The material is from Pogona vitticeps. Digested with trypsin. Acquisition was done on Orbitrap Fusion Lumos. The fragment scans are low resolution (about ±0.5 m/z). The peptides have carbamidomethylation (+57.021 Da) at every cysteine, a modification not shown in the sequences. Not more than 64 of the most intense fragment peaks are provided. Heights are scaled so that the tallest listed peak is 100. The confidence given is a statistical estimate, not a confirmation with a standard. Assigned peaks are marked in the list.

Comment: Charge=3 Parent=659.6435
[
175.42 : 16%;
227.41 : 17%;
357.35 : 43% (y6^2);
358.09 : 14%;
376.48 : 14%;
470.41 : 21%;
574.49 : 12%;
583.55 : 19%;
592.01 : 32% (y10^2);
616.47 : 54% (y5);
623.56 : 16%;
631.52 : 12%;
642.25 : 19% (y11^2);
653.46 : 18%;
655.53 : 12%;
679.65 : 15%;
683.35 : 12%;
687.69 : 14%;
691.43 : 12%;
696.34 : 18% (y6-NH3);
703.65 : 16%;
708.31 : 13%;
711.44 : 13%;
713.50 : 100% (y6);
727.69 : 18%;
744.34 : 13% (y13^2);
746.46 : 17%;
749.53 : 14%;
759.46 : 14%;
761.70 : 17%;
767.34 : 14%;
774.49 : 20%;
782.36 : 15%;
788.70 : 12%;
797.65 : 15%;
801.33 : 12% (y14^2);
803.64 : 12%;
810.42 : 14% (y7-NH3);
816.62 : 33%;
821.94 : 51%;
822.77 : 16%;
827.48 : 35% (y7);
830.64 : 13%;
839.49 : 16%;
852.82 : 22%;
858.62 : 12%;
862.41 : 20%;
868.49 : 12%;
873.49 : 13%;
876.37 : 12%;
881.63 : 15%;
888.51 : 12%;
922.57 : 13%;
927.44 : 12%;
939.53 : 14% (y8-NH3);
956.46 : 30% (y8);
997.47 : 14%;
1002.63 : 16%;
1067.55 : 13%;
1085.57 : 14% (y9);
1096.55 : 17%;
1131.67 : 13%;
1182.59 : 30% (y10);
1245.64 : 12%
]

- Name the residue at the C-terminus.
  R, arginine.

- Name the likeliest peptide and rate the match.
  MASSIFGTPEENPPSWAR (near certain)

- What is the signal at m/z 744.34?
  m/z 744.34 = y13^2; the last 13 residues (FGTPEENPPSWAR), charge 2+.

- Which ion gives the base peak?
  m/z 713.50, ion y6, the last 6 residues (PPSWAR), charge 1+.

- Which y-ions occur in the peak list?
  y5, y6, y7, y8, y9, y10, y11, y13 and y14.

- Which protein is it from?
  Jupiter microtubule associated homolog 1 (JPT1, A0A6J0UMN9), residues 48 to 65.